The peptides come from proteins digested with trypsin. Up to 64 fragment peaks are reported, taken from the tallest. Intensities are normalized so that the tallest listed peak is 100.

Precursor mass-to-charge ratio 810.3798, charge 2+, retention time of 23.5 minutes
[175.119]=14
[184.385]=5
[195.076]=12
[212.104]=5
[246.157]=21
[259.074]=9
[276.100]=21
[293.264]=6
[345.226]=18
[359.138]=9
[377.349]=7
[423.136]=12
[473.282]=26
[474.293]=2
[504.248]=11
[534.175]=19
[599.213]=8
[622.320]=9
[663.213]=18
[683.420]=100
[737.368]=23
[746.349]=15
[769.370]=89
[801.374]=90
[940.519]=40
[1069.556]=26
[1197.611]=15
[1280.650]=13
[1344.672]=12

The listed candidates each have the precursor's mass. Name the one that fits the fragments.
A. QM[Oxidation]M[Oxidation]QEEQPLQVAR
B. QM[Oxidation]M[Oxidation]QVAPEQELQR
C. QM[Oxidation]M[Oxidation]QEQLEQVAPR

Answer: A (QM[Oxidation]M[Oxidation]QEEQPLQVAR).

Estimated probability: 0.99
Labelled peaks:
- 175.12: y1
- 246.16: y2
- 345.23: y3
- 473.28: y4
- 683.42: y6
- 940.52: y8
- 1069.56: y9
- 1197.61: y10
- 1344.67: y11
- 746.35: y12++
- 276.10: b2
- 423.14: b3
- 1280.65: y11-CH4SO
- 212.10: b2-CH4SO
- 259.07: b2-NH3
- 359.14: b3-CH4SO
- 534.18: b4-NH3
- 663.21: b5-NH3
- 801.37: precursor-H2O++